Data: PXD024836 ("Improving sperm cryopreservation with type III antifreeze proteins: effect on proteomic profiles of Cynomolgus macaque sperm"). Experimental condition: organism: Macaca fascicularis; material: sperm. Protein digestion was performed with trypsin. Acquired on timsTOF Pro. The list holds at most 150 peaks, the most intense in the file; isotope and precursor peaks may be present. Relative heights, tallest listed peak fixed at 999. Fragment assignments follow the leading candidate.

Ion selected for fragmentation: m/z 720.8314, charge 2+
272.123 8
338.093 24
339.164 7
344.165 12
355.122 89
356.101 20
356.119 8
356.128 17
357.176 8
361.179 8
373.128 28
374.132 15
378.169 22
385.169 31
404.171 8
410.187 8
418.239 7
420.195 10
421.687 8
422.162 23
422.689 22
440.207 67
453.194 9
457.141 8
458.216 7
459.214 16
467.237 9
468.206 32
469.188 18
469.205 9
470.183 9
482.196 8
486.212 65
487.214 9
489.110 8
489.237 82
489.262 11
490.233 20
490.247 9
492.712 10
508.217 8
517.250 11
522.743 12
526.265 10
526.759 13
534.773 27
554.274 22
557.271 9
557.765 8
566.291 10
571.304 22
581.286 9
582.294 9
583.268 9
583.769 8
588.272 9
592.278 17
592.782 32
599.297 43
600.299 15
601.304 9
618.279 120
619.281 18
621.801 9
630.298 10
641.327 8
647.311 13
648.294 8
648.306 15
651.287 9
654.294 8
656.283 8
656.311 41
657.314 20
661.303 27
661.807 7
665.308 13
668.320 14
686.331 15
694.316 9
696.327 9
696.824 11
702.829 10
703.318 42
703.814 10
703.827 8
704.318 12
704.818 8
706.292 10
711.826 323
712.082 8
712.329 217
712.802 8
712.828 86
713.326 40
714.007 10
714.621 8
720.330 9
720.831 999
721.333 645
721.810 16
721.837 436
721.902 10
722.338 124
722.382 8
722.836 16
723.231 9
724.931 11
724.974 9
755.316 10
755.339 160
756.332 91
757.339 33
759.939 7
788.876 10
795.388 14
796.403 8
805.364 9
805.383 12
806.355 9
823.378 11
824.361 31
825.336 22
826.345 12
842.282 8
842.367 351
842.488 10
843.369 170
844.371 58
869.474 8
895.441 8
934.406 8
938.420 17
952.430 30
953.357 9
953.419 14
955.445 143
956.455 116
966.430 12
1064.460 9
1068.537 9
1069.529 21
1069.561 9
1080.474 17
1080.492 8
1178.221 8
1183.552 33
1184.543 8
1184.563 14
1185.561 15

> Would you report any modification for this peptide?
No, there is none to report.

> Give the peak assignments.
361.179 [y3 +EGR], 489.237 [y4 +Q], 618.279 [y5 +E], 755.339 [y6 +H], 378.169 [y6^2], 842.367 [y7 +S], 421.687 [y7^2], 955.445 [y8 +L], 1068.537 [y9 +L], 534.773 [y9^2], 1183.552 [y10 +D], 592.278 [y10^2], 656.311 [y11^2 +Q], 373.128 [b3 +EQD], 486.212 [b4 +L], 599.297 [b5 +L], 686.331 [b6 +S], 823.378 [b7 +H], 952.430 [b8 +E], 1080.492 [b9 +Q], 824.361 [y7-H2O], 825.336 [y7-NH3], 938.420 [y8-NH3], 526.265 [y9-NH3^2], 583.268 [y10-H2O^2], 647.311 [y11-H2O^2], 355.122 [b3-H2O], 356.101 [b3-NH3], 468.206 [b4-H2O], 469.188 [b4-NH3], 581.286 [b5-H2O], 668.320 [b6-H2O], 805.383 [b7-H2O], 806.355 [b7-NH3], 934.406 [b8-H2O], 458.216 [a4], 571.304 [a5], 795.388 [a7], 711.826 [precursor-H2O^2], 720.831 [precursor^2], 357.176 [int. QDL], 482.196 [int. SHEQ], 356.128 [b3-H2O+i], 374.132 [b3+i], 469.205 [b4-H2O+i], 487.214 [b4+i], 583.769 [y10-H2O^2+i], 600.299 [b5+i], 601.304 [b5+2i], 619.281 [y5+i], 712.329 [precursor-H2O^2+i], 712.828 [precursor-H2O^2+2i], 713.326 [precursor-H2O^2+3i], 721.333 [precursor^2+i], 721.837 [precursor^2+2i], 722.338 [precursor^2+3i], 826.345 [y7-NH3+i], 843.369 [y7+i], 844.371 [y7+2i], 956.455 [y8+i], 1184.563 [y10+i], 1185.561 [y10+2i]

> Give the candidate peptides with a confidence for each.
* EQDLLSHEQEGR	0.99

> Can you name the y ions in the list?
y3, y4, y5, y6, y7, y8, y9, y10 and y11.

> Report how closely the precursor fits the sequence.
The m/z should be 720.8393 in theory, so the error is -11.0 ppm.

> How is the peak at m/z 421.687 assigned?
The annotation at m/z 421.687 is y7^2, which stands for the last 7 residues (SHEQEGR), charge 2+.